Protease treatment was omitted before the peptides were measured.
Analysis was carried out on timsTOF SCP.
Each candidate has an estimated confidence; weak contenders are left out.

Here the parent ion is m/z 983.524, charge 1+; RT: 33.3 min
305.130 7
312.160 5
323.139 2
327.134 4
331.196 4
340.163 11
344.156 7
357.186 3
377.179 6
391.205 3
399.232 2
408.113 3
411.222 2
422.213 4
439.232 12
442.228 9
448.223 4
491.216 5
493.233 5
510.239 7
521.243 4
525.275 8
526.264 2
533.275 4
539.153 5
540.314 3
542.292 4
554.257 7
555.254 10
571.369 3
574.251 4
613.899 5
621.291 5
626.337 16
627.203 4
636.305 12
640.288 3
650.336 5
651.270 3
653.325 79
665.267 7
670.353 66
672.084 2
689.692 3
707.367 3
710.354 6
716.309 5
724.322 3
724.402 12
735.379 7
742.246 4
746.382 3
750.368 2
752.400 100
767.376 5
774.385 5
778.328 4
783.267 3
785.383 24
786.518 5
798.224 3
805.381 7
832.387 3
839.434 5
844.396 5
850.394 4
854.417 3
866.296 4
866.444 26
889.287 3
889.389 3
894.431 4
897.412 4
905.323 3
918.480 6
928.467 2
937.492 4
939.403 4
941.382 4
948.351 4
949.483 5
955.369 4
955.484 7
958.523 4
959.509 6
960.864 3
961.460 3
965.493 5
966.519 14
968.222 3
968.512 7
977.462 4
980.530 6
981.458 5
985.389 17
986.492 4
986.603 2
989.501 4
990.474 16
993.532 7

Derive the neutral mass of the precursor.
982.517 Da, i.e. (m/z − 1.00728) × 1.

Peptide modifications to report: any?
None.

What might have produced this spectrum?
VVDPNQVNV
Confidence in the match: firm, 99%
Next best: none in contention

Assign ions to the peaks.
[(312.160, "internal VDP"), (327.134, "internal DPN"), (331.196, "y3"), (340.163, "internal PNQ"), (411.222, "b4"), (439.232, "internal PNQV"), (442.228, "y4-NH3"), (525.275, "b5"), (636.305, "b6-NH3"), (653.325, "b6"), (670.353, "y6"), (724.402, "a7"), (735.379, "b7-NH3"), (752.400, "b7"), (767.376, "y7-H2O"), (785.383, "y7"), (866.444, "b8"), (965.493, "parent-H2O"), (966.519, "parent-NH3")]